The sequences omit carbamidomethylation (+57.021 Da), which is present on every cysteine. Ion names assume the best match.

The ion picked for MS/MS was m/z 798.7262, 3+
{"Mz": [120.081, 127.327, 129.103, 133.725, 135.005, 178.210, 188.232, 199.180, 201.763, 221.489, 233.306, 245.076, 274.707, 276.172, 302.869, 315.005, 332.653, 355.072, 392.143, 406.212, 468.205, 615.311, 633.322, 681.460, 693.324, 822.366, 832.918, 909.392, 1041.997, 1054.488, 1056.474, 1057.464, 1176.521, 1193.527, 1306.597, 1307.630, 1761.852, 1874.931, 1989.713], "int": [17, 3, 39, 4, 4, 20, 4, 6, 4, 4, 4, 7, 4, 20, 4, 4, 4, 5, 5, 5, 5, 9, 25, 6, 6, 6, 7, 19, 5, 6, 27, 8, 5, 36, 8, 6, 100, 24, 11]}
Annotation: [(120.081, "F immonium"), (129.103, "y(1)-H2O"), (245.076, "b(2)"), (276.172, "internal FK"), (392.143, "b(3)"), (406.212, "y(3)"), (615.311, "b(5)-H2O"), (633.322, "b(5)"), (693.324, "y(6)"), (822.366, "y(7)"), (909.392, "y(8)"), (1056.474, "y(9)"), (1193.527, "y(10)"), (1306.597, "y(11)"), (1761.852, "y(16)"), (1874.931, "y(17)")]
Peptide candidates: {"EDFKLPTGTVLHFSEGTEQMK": "99%"}
PTMs: none
Error: -0.2 ppm
Share of listed intensity explained: 73%
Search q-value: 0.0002
Measured neutral mass: 2393.157 Da

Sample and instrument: Species in the dataset: Spodoptera frugiperda and Trichoplusia ni. Recorded for this sample: strain: High Five; material: cells; extract: tryptic peptides, high pH reversed-phase prefractionated; method: MaxQuant Andromeda peak list, HCD FTMS. The digestion used trypsin. Processing: isotope clusters collapsed and converted to charge 1; other peaks left as measured.